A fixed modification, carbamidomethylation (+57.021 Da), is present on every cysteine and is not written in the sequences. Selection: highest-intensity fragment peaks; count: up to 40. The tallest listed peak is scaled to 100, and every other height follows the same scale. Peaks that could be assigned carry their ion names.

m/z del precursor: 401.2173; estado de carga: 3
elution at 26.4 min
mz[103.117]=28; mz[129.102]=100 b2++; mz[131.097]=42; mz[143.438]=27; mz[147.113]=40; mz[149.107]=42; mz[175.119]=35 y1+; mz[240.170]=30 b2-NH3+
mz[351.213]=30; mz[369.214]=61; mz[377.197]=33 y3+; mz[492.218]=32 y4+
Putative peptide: KKPVADADAMR, probability 0.90
Monoisotopic mass: 1200.6285 Da; Explained intensity: 46%; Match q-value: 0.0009; Source protein: J domain-containing protein (LOC112275849, A0A2K1L2K1); Location: 262-272; Precursor neutral mass: 1200.630 Da; Residues the ladder does not order: P3-A7, A9-M10

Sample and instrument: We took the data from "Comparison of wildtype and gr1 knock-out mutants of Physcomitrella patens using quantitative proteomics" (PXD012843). Organism: Physcomitrium patens. Sample details: material: protonema; treatment: high light; time: 1 h; mixed genotypes: wild type background (plastid roGFP2 sensor line) and gr1 knockout. The proteins had been digested by trypsin. How were the spectra acquired? On Q Exactive, using HCD.